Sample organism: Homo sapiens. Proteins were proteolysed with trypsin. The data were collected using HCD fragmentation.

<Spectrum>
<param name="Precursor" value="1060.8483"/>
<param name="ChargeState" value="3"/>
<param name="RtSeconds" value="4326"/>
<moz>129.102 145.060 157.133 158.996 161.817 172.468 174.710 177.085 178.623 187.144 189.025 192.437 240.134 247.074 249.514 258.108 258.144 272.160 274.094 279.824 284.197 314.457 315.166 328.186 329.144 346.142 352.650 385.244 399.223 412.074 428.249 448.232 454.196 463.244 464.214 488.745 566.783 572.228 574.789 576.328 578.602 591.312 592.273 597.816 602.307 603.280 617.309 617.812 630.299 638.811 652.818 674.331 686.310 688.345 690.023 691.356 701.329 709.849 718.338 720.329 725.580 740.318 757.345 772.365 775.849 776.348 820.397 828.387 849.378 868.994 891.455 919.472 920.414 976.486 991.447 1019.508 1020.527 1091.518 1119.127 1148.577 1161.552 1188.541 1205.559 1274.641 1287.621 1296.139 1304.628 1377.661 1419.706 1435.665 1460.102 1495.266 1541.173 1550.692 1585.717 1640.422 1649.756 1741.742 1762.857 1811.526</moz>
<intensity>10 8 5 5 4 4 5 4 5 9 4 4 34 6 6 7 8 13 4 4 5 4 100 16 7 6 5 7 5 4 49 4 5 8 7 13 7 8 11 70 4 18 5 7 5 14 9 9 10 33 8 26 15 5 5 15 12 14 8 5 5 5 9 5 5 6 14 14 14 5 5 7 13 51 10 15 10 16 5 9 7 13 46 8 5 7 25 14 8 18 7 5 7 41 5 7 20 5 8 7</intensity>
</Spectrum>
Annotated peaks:
b3	315.17
y4	576.33
y8	976.49
b4	428.25
y10	1205.56
y13	1550.69
b2-H2O	240.13
b11++	638.81
b12++	674.33
y11	1304.63
y14	1649.76
b5	591.31
y12	1435.67
y9	1091.52
int. LVD	328.19
b9	1019.51
y5	691.36
b13++	709.85
y6	820.40
y10++	603.28
y8++	488.75
y10-NH3	1188.54
b13-NH3++	701.33
y1-H2O	129.10
b11-NH3++	630.30
b1	145.06
y12++	718.34
y15	1762.86
y11++	652.82
y3	463.24
b2	258.14
int. QE	258.11
y7	919.47
int. QEA	329.14
int. YGKD	464.21
y13++ isotope	776.35
int. DM	247.07
int. VDM	346.14
int. LGL	284.20
b8	891.46
int. ALVD	399.22
y13++	775.85
Match: (+43.01)-TLGLYGKDQQEAALVDMVNDGVEDLRC(+57.02)K, probability 0.99
Formula: C133H218N38O48S2; Explained intensity: 67%; From protein: Glutathione S-transferase P (GSTP1, P09211); Location: 76-103; Order taken from the database: G6-D8, Q10-E11, R26-K28